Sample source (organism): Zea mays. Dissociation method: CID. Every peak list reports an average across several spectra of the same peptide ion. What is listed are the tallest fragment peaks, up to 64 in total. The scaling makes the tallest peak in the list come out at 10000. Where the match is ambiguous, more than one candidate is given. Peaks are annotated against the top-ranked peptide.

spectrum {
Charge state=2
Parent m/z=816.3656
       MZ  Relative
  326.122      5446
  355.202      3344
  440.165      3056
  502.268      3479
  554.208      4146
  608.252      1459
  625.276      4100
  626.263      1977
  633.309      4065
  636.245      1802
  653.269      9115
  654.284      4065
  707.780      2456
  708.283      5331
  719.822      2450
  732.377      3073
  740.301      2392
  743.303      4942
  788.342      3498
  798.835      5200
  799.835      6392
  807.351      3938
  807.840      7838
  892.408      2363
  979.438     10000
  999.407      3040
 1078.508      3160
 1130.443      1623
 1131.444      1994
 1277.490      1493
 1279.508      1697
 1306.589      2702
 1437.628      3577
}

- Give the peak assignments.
  355.20 -> y3+ +HAK | 502.27 -> y4+ +F | 633.31 -> y5+ +M | 732.38 -> y6+ +V | 892.41 -> y7+ +C[+57.0215] | 979.44 -> y8+ +S | 1078.51 -> y9+ +V | 1306.59 -> y11+ +NN | 1437.63 -> y12+ +M | 326.12 -> b3+ +GHM | 440.17 -> b4+ +N | 554.21 -> b5+ +N | 653.27 -> b6+ +V | 740.30 -> b7+ +S | 999.41 -> b9+ +C[+57.0215]V | 1130.44 -> b10+ +M | 1277.49 -> b11+ +F | 707.78 -> b12++ +H | 743.30 -> b13++ +A | 636.25 -> b6-NH3+ | 625.28 -> a6+ | 807.35 -> parent-H2O++ | 807.84 -> parent-NH3++ | 654.28 -> b6+ isotope | 1131.44 -> b10+ isotope

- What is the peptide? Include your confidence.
    GHMNNVSC[+57.0215]VMFHAK	secure, 99%

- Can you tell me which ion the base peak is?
  At m/z 979.438 the ion is y8+, which denotes the last 8 residues (SCVMFHAK), charge 1+.

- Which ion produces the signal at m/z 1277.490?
  The ion b11+ accounts for m/z 1277.490: the first 11 residues (GHMNNVSCVMF), charge 1+.